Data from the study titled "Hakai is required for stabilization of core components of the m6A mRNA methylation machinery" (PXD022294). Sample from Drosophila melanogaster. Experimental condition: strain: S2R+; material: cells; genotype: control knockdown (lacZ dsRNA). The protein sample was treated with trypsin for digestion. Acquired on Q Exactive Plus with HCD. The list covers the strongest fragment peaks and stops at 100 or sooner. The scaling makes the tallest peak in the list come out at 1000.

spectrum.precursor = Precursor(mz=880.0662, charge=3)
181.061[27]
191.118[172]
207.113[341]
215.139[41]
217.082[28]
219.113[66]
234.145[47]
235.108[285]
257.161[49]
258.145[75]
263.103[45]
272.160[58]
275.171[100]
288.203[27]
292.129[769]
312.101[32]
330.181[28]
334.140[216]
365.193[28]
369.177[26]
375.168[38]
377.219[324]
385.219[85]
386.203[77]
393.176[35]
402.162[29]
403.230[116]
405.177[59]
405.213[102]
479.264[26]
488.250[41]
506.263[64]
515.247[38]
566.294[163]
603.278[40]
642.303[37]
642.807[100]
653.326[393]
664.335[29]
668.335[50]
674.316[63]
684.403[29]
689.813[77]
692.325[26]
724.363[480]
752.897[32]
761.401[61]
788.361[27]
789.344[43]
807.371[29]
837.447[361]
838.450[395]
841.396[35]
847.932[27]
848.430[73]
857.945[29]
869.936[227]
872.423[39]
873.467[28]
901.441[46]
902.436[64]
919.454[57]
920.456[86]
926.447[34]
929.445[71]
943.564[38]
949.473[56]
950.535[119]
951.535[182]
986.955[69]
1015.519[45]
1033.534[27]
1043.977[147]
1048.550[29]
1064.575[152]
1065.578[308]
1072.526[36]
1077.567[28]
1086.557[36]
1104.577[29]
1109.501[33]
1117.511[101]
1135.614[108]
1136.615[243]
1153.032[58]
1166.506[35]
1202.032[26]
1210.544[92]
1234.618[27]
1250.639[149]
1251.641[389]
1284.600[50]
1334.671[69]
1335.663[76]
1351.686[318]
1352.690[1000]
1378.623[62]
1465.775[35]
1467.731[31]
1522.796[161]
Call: AFDAFNDNFEDQFKTSPNANFAK
Confidence in the match: firm
PTMs: none
Elemental formula: C119H164N30O39
Monoisotopic mass: 2637.1772 Da
Explained intensity: 27%
Bond coverage: 15 of 22
Protein match: Epidermal growth factor receptor pathway substrate clone 15, isoform A (Eps-15, Q9W111)
Order not fixed by the main ion series: A1-F2, F9-E10, Q12-F13, N18-A19, N20-K23
Fragment annotation: y4 (479.264), y6 (664.335), y7 (761.401), y8 (848.430), y9 (949.473), y10 (1077.567), y12 (1352.690), y13 (1467.731), y15^2+ (872.423), y16^2+ (929.445), y17^2+ (986.955), y18^2+ (1043.977), y19^2+ (1117.511), y20^2+ (1153.032), y21^2+ (1210.544), y21^3+ (807.371), b2 (219.113), b3 (334.140), b4 (405.177), y12-18 (1334.671), y12-17 (1335.663), y12-17^2+ (668.335), b21-18^2+ (1202.032), a2 (191.118), int. FKT (377.219)